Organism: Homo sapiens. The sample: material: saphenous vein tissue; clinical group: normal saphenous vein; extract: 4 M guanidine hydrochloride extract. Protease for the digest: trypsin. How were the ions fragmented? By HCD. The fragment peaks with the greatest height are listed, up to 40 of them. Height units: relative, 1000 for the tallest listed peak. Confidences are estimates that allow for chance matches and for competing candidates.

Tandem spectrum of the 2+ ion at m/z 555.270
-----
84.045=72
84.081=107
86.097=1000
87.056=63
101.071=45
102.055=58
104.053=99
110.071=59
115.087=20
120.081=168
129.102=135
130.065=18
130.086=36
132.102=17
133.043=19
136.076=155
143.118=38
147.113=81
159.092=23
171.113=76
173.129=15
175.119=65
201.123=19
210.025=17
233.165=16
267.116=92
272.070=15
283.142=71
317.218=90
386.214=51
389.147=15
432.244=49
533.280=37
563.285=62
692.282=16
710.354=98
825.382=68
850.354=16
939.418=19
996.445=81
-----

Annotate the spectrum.
mz,ion
84.081,imm(K-NH3)
86.097,imm(L/I)
87.056,imm(N)
104.053,imm(M)
120.081,imm(F)
129.102,y1-H2O
130.086,y1-NH3
143.118,a2
147.113,y1
171.113,b2
317.218,y3
432.244,y4
563.285,y5
710.354,y6
825.382,y7
939.418,y8
996.445,y9

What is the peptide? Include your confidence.
IGNN[+0.9840]FMDGLK
Est. probability: 0.95
Not ruled out: none

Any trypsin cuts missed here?
None present.